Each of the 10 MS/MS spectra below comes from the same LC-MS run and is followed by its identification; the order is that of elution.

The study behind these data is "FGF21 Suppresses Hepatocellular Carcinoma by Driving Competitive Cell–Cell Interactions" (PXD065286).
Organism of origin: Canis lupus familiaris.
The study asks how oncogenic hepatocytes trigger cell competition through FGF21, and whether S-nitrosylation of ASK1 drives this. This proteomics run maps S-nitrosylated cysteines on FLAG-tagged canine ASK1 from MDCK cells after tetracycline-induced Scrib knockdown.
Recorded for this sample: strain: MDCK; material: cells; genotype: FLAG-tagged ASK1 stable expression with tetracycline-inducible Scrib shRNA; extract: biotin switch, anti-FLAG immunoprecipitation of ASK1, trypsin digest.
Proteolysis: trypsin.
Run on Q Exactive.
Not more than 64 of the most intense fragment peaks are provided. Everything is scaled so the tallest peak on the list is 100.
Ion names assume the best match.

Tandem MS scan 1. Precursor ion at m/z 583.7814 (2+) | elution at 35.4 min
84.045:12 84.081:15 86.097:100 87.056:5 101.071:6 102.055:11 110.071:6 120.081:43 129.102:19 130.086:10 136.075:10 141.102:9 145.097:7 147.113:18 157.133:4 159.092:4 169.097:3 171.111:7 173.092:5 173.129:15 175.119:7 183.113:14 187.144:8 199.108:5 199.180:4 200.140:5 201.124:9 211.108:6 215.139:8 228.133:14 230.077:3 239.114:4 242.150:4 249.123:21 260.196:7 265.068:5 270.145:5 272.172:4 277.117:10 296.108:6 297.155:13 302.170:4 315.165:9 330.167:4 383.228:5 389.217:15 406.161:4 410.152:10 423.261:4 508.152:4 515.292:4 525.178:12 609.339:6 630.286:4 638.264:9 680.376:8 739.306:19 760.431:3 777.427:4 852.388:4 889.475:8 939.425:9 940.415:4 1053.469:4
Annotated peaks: 147.11 (y1 +K), 296.11 (y2 +C[+45.9877]), 410.15 (y3 +N), 525.18 (y4 +D), 638.26 (y5 +I), 739.31 (y6 +T), 852.39 (y7 +I), 939.43 (y8 +S), 1053.47 (y9 +N), 228.13 (b2 +IN), 315.17 (b3 +S), 129.10 (y1-H2O), 130.09 (y1-NH3), 508.15 (y4-NH3), 211.11 (b2-NH3), 297.16 (b3-H2O), 200.14 (a2), 173.13 (internal-SI-CO), 183.11 (internal-SI-H2O), 187.14 (internal-IT-CO), 201.12 (internal-SI), 215.14 (internal-IT), 230.08 (internal-DN), 302.17 (internal-SIT), 330.17 (internal-TID), 84.08 (immonium K-NH3), 86.10 (immonium L/I), 87.06 (immonium N)
Proposed peptide: INSITIDNC[+45.9877]K (90%)

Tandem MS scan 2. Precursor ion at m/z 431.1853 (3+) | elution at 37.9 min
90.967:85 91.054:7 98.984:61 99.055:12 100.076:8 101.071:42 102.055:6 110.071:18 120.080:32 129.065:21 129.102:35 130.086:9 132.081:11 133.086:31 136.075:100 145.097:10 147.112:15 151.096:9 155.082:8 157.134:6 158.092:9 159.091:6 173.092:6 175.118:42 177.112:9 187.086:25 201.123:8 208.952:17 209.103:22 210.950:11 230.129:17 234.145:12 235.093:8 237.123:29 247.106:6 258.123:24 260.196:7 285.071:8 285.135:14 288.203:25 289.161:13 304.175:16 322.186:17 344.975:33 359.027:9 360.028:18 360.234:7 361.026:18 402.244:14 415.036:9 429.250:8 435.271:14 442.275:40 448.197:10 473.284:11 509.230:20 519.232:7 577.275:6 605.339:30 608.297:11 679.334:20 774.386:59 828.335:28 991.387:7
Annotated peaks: 175.12 (y1 +R), 360.23 (y3 +GK), 509.23 (y4 +C[+45.9877]), 608.30 (y5 +V), 679.33 (y6 +A), 828.34 (y7 +C[+45.9877]), 991.39 (y8 +Y), 129.07 (b2 +GA), 158.09 (y1-NH3), 101.07 (a2), 136.08 (immonium Y)
Proposed peptide: GAATYC[+45.9877]AVC[+45.9877]GKR (90%)

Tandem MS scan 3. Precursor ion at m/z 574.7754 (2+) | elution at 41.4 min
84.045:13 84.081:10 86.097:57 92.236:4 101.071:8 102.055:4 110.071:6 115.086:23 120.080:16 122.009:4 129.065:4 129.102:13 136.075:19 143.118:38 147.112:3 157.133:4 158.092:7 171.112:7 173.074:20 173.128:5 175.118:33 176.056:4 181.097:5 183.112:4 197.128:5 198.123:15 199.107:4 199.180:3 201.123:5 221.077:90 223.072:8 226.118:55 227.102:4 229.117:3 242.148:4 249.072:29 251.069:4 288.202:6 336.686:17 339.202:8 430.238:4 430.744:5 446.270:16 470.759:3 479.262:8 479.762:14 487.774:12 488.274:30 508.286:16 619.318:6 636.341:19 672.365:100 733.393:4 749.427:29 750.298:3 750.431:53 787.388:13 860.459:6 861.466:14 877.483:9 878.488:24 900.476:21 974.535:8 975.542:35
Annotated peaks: 175.12 (y1 +R), 288.20 (y2 +L), 446.27 (y4 +TG), 672.37 (y6 +PE), 336.69 (y6 2+), 787.39 (y7 +D), 900.48 (y8 +L), 249.07 (b2 +C[+45.9877]V), 158.09 (y1-NH3), 122.01 (a1), 221.08 (a2), 84.05 (immonium E-H2O), 86.10 (immonium L/I), 102.06 (immonium E)
Proposed peptide: C[+45.9877]VLDPETGLR (90%)

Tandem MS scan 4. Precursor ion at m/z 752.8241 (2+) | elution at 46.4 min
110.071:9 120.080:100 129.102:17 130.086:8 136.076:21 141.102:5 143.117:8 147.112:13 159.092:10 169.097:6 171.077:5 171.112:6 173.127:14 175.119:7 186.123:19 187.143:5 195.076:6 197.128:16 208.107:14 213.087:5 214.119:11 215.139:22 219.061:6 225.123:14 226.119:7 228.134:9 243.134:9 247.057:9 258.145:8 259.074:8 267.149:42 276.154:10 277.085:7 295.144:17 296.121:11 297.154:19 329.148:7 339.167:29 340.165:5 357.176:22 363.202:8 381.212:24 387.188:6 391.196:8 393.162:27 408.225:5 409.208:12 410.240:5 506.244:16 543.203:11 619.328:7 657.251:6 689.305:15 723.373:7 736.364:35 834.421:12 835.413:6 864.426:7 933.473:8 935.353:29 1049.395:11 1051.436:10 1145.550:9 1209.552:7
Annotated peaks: 147.11 (y1 +K), 393.16 (y3 +PC[+45.9877]), 689.31 (y6 +PAQ), 935.35 (y8 +PC[+45.9877]), 1049.40 (y9 +N), 243.13 (b2 +EL), 357.18 (b3 +N), 1209.55 (b11), 129.10 (y1-H2O), 130.09 (y1-NH3), 225.12 (b2-H2O), 339.17 (b3-H2O), 215.14 (a2), 297.15 (internal-PAQ), 543.20 (internal-PC[+45.9877]PAQ)
Proposed peptide: ELNVNPC[+45.9877]PAQPC[+45.9877]K (90%)

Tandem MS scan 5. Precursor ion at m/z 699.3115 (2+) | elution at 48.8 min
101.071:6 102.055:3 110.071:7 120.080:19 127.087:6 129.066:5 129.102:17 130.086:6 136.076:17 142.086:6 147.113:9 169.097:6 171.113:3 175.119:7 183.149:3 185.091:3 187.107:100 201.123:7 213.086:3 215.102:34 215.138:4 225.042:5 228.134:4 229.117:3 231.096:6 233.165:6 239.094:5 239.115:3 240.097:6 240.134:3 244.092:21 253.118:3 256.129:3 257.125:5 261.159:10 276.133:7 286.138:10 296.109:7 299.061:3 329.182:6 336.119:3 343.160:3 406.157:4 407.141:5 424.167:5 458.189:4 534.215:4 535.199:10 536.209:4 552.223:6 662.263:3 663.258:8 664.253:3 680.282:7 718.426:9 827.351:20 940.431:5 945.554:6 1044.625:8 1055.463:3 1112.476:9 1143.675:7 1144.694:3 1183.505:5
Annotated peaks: 147.11 (y1 +K), 296.11 (y2 +C[+45.9877]), 424.17 (y3 +Q), 552.22 (y4 +Q), 680.28 (y5 +Q), 827.35 (y6 +F), 940.43 (y7 +I), 1055.46 (y8 +D), 1112.48 (y9 +G), 1183.51 (y10 +A), 215.10 (b2 +DV), 286.14 (b3 +A), 343.16 (b4 +G), 458.19 (b5 +D), 129.10 (y1-H2O), 130.09 (y1-NH3), 406.16 (y3-H2O), 407.14 (y3-NH3), 534.22 (y4-H2O), 535.20 (y4-NH3), 663.26 (y5-NH3), 187.11 (a2), 129.07 (internal-AG), 171.11 (internal-VA), 201.12 (internal-DI-CO), 228.13 (internal-VAG), 229.12 (internal-DI), 233.17 (internal-IF-CO), 244.09 (internal-AGD), 257.13 (internal-QQ), 261.16 (internal-IF), 276.13 (internal-FQ), 101.07 (immonium Q), 120.08 (immonium F)
Proposed peptide: DVAGDIFQQQC[+45.9877]K (90%)

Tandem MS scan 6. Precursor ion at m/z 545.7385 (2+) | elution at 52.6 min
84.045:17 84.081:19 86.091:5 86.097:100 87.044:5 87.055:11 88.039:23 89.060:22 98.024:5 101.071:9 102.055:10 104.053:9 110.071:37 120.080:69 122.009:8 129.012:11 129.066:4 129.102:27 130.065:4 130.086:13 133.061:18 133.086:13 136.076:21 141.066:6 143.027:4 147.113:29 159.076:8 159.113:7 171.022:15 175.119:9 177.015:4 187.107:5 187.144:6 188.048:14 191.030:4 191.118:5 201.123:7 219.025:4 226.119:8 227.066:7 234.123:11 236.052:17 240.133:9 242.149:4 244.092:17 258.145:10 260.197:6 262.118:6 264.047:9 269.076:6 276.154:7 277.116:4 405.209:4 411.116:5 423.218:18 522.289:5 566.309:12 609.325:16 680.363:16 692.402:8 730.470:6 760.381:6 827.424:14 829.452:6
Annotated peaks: 147.11 (y1 +K), 276.15 (y2 +E), 423.22 (y3 +F), 522.29 (y4 +V), 609.33 (y5 +S), 680.36 (y6 +A), 827.42 (y7 +F), 264.05 (b2 +NC[+45.9877]), 411.12 (b3 +F), 129.10 (y1-H2O), 130.09 (y1-NH3), 258.15 (y2-H2O), 405.21 (y3-H2O), 87.06 (a1), 236.05 (a2), 84.05 (immonium E-H2O), 84.08 (immonium K-NH3), 102.06 (immonium E), 120.08 (immonium F)
Proposed peptide: NC[+45.9877]FASVFEK (90%)

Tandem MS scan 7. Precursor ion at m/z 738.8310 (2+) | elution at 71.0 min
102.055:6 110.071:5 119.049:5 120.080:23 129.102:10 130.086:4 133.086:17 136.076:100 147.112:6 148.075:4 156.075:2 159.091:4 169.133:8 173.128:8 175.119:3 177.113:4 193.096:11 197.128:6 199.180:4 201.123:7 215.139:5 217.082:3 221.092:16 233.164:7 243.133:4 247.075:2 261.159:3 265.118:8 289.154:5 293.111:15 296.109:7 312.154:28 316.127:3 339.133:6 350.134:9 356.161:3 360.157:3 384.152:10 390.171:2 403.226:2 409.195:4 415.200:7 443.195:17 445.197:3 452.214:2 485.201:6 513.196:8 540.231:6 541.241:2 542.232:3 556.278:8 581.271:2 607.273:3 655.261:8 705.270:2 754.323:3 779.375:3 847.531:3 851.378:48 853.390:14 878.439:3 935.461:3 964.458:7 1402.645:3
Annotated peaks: 147.11 (y1 +K), 296.11 (y2 +C[+45.9877]), 409.20 (y3 +L), 540.23 (y4 +M), 655.26 (y5 +D), 754.32 (y6 +V), 851.38 (y7 +P), 964.46 (y8 +I), 221.09 (b2 +YG), 384.15 (b3 +Y), 513.20 (b4 +E), 129.10 (y1-H2O), 130.09 (y1-NH3), 193.10 (a2), 356.16 (a3), 485.20 (a4), 169.13 (internal-PV-CO), 197.13 (internal-PV), 215.14 (internal-EI-CO), 243.13 (internal-EI), 247.08 (internal-DM), 265.12 (internal-YE-CO), 293.11 (internal-YE), 312.15 (internal-PVD), 350.13 (internal-GYE), 360.16 (internal-DML), 443.20 (internal-PVDM), 556.28 (internal-PVDML), 705.27 (internal-PVDMLC[+45.9877]), 102.06 (immonium E), 136.08 (immonium Y)
Proposed peptide: YGYEIPVDMLC[+45.9877]K (90%)

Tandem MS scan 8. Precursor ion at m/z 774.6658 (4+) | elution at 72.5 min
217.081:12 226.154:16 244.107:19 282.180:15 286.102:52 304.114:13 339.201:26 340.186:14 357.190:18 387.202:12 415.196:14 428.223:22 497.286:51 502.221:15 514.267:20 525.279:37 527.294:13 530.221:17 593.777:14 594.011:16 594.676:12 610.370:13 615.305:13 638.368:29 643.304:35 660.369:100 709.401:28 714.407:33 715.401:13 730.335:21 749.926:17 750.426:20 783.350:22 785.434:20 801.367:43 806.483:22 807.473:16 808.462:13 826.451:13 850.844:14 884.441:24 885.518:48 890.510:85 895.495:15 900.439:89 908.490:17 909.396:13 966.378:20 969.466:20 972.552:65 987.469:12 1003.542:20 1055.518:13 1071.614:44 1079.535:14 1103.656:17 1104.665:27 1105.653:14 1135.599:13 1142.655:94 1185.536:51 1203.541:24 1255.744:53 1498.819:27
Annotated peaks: 660.37 (y6), 885.52 (y8 +PK), 972.55 (y9 +S), 1071.61 (y10 +V), 1142.66 (y11 +A), 1255.74 (y12 +I), 1498.82 (y14 +GW), 749.93 (y14 2+), 890.51 (y17 2+ +PAL), 594.01 (y17 3+), 530.22 (b4), 643.30 (b5 +L), 730.34 (b6 +S), 801.37 (b7 +A), 900.44 (b8 +V), 987.47 (b9 +S), 1203.54 (b11 +ES), 783.35 (b7-H2O), 969.47 (b9-H2O), 1185.54 (b11-H2O), 502.22 (a4), 615.31 (a5), 217.08 (internal-SE), 226.15 (internal-PK), 244.11 (internal-GW), 282.18 (internal-IPA), 286.10 (internal-SES-H2O), 304.11 (internal-SES), 339.20 (internal-PALG), 357.19 (internal-LGW), 415.20 (internal-PGPY), 514.27 (internal-PGPYV), 525.28 (internal-PALGW), 638.37 (internal-PALGWI), 750.43 (y14 2+ isotope)
Proposed peptide: MFNHLSAVSESIPALGWIAVSPKPGPYVK (99%)
Mods: none; Theoretical neutral mass: 3094.6314 Da; Mass error: +0.9 ppm

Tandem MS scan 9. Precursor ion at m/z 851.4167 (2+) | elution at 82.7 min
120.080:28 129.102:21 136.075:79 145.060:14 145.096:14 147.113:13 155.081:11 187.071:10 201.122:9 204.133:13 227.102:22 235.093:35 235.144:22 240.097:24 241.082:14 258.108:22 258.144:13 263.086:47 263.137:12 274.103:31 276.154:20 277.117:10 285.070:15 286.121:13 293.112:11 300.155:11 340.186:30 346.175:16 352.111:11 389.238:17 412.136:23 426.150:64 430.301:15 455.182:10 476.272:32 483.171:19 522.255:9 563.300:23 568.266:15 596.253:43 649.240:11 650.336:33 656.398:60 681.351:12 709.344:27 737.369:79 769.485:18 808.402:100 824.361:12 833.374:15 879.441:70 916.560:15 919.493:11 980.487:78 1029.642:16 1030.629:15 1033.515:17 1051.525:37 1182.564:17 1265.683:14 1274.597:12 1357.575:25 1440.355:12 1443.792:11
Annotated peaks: 147.11 (y1 +K), 204.13 (y2 +G), 430.30 (y4 +LL), 656.40 (y6 +PE), 769.49 (y7 +L), 916.56 (y8 +F), 1029.64 (y9 +I), 1265.68 (y11 +SC[+45.9877]), 145.06 (b2 +SG), 274.10 (b3 +E), 129.10 (y1-H2O), 120.08 (immonium F), 136.08 (immonium Y)
Proposed peptide: SGEYSC[+45.9877]IFLPELLGK (90%)

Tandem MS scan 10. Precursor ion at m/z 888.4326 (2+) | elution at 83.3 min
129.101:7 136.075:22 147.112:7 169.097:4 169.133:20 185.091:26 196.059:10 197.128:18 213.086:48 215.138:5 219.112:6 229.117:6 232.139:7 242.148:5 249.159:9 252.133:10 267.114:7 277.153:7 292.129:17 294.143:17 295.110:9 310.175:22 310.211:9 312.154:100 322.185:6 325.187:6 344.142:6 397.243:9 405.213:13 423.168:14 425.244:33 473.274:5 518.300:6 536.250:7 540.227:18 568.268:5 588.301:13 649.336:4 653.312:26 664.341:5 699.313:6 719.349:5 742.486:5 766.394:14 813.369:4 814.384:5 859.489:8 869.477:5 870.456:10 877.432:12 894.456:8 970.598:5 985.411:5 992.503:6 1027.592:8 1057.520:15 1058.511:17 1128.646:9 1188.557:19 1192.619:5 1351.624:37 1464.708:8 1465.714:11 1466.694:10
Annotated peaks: 147.11 (y1 +K), 310.18 (y2 +Y), 540.23 (y4 +DD), 653.31 (y5 +L), 766.39 (y6 +L), 894.46 (y7 +Q), 1057.52 (y8 +Y), 1188.56 (y9 +M), 1351.62 (y10 +Y), 1464.71 (y11 +L), 213.09 (b2 +DP), 312.15 (b3 +V), 425.24 (b4 +L), 588.30 (b5 +Y), 719.35 (b6 +M), 1466.69 (b12), 129.10 (y1-H2O), 877.43 (y7-NH3), 294.14 (b3-H2O), 185.09 (a2), 397.24 (a4), 169.13 (internal-PV-CO), 197.13 (internal-PV), 229.12 (internal-LD), 242.15 (internal-QL), 249.16 (internal-LY-CO), 267.11 (internal-YM-CO), 277.15 (internal-LY), 292.13 (internal-YQ), 295.11 (internal-YM), 310.21 (internal-PVL), 344.14 (internal-LDD), 405.21 (internal-YQL), 423.17 (internal-MYQ), 473.27 (internal-PVLY), 518.30 (internal-YQLL), 536.25 (internal-MYQL), 136.08 (immonium Y), 1465.71 (y11 isotope)
Proposed peptide: DPVLYMYQLLDDYK (99%)
Mods: none; Theoretical neutral mass: 1774.8488 Da; Mass error: +1.1 ppm